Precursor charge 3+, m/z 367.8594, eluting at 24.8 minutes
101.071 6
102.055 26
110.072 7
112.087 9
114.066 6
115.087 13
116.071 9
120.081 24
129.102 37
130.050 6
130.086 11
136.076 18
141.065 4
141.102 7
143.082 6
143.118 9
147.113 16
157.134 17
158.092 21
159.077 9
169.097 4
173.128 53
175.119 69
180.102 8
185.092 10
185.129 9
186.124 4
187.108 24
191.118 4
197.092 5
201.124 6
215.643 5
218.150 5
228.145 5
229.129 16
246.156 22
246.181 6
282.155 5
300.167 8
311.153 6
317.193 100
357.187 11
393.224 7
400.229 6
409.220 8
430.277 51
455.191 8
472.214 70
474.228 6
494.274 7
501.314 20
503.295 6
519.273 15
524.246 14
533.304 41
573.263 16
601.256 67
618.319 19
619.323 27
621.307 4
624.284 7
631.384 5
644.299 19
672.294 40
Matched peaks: 175.119 = y1 +R; 246.156 = y2 +A; 317.193 = y3 +A; 430.277 = y4 +I; 215.643 = y4^2; 501.314 = y5 +A; 228.145 = b2 +RA; 357.187 = b3 +E; 472.214 = b4 +D; 601.256 = b5 +E; 672.294 = b6 +A; 158.092 = y1-NH3; 229.129 = y2-NH3; 300.167 = y3-NH3; 455.191 = b4-NH3; 573.263 = a5; 644.299 = a6; 115.087 = AA-CO internal; 143.082 = AA internal; 157.134 = AI-CO internal; 185.129 = AI internal; 102.055 = imm. E; 112.087 = imm. R-NH3
Best candidate: RAEDEAIAAR
Conf.: almost certain, 99%
Not ruled out: none
Mods: none
Theoretical neutral mass: 1100.5574 Da
Precursor mass error: -1.0 ppm
Cleavages seen: 8 of 9
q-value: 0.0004
Organism: Chlorella vulgaris
Neutral mass: 1100.556 Da
Residues the ladder does not order: R1-A2

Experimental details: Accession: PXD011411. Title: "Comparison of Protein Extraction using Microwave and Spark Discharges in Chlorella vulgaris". Sample organism: Chlorella vulgaris. Proteins were proteolysed with trypsin. Peptides were fragmented with HCD and the spectra were recorded on Q Exactive.